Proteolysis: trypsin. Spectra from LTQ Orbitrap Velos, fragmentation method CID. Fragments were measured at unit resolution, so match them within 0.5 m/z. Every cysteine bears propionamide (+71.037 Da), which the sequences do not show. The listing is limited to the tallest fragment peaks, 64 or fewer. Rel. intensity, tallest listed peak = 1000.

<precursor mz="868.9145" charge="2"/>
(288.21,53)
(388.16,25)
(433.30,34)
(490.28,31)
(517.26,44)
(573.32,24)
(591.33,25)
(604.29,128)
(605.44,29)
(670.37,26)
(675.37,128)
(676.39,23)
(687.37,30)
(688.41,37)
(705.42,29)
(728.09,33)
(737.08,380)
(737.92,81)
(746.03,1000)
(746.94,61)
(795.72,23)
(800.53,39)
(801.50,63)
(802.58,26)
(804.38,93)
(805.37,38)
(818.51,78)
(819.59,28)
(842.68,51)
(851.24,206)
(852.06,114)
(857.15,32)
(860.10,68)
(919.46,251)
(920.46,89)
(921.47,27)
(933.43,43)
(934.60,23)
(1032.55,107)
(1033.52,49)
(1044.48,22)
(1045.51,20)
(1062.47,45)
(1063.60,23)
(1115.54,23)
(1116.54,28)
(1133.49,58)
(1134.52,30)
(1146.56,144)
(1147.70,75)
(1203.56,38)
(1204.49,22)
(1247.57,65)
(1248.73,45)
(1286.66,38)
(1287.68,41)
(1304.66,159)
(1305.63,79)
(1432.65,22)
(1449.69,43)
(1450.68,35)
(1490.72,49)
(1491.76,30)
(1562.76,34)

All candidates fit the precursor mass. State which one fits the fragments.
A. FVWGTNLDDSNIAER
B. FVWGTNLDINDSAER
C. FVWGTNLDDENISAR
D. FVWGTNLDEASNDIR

Candidate D: FVWGTNLDEASNDIR.

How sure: 0.99
Fragment annotation:
mz,ion
288.21,y2
433.30,b3
490.28,b4
517.26,y4
573.32,b5-18
591.33,b5
604.29,y5
605.44,y5 M+1
675.37,y6
676.39,y6 M+1
687.37,b6-18
688.41,b6-17
705.42,b6
737.08,y13-18^2
746.03,y13^2
800.53,b7-18
801.50,b7-17
802.58,b7-17 M+1
804.38,y7
805.37,y7 M+1
818.51,b7
819.59,b7 M+1
860.10,precursor-18^2
919.46,y8
920.46,y8 M+1
933.43,b8
934.60,b8 M+1
1032.55,y9
1033.52,y9 M+1
1044.48,b9-18
1062.47,b9
1063.60,b9 M+1
1115.54,b10-18
1116.54,b10-17
1133.49,b10
1134.52,b10 M+1
1146.56,y10
1147.70,y10 M+1
1203.56,b11-17
1204.49,b11-17 M+1
1247.57,y11
1248.73,y11 M+1
1286.66,y12-18
1287.68,y12-17
1304.66,y12
1305.63,y12 M+1
1432.65,b13-17
1449.69,b13
1450.68,b13 M+1
1490.72,y13
1491.76,y13 M+1
1562.76,b14